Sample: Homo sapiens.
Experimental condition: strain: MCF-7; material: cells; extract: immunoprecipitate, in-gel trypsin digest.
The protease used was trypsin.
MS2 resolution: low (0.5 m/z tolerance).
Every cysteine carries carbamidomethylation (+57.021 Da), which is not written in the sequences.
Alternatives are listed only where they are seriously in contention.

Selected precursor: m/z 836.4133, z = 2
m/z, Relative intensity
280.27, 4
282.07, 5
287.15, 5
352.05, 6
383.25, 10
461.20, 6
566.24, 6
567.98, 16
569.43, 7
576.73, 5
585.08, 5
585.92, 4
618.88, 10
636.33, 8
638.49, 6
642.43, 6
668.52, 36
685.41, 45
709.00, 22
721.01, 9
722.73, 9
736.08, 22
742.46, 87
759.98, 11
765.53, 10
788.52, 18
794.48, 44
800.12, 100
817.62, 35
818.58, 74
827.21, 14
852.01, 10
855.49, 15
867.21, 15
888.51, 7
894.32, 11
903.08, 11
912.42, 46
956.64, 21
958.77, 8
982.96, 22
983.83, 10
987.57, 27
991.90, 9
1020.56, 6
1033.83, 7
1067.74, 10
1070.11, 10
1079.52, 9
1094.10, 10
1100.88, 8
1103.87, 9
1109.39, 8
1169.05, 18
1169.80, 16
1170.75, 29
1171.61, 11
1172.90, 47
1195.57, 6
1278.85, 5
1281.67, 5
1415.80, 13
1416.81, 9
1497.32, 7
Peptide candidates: {"[Acetyl]-EQTVSETLGPGGEAVR": 0.35}
Observed mass: 1670.812 Da
Annotated peaks:
- 685.41: y7
- 742.46: y8
- 855.49: y9
- 956.64: y10
- 1172.90: y12
- 636.33: y13 2+
- 817.62: b7
- 987.57: b9
- 282.07: b2-H2O
- 383.25: b3-H2O
- 569.43: b5-H2O